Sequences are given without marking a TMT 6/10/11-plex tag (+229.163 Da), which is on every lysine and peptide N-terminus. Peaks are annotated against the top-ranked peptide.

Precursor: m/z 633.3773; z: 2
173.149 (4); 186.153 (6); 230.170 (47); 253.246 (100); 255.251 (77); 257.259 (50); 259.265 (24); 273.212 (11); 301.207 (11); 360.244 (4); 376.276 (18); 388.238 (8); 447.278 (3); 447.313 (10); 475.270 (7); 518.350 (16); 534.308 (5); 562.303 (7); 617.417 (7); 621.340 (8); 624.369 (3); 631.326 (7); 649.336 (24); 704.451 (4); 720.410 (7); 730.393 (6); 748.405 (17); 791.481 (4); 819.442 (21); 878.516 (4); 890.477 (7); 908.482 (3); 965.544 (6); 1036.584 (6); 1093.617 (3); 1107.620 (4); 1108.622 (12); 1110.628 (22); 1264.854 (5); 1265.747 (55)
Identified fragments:
376.276	y1 +K
447.313	y2 +A
518.350	y3 +A
617.417	y4 +V
704.451	y5 +S
791.481	y6 +S
878.516	y7 +S
965.544	y8 +S
301.207	b1 +A
388.238	b2 +S
475.270	b3 +S
562.303	b4 +S
649.336	b5 +S
748.405	b6 +V
819.442	b7 +A
890.477	b8 +A
631.326	b5-H2O
730.393	b6-H2O
273.212	a1
360.244	a2
447.278	a3
534.308	a4
621.340	a5
720.410	a6
624.369	precursor-H2O^2+
1265.747	precursor
230.170	intact tag
Best hit: ASSSSVAAK
Posterior probability: 99%
Modified residues: only the fixed ones
Monoisotopic mass: 1264.7393 Da
Matched intensity: 51%
Bond coverage: 8 of 8
Taxon: Pisum sativum
Observed mass: 1264.740 Da
Cleavage: one end was not made by the enzyme
Stretches of unproven order: none

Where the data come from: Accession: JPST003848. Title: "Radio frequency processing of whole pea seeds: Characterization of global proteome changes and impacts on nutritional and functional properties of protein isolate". The sample was obtained from Lathyrus oleraceus subsp. oleraceus. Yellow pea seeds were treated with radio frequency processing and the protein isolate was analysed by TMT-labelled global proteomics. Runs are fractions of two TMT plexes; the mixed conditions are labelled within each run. Sample conditions: material: seed protein isolate. Enzyme used for proteolysis: trypsin. Source instrument: Q Exactive.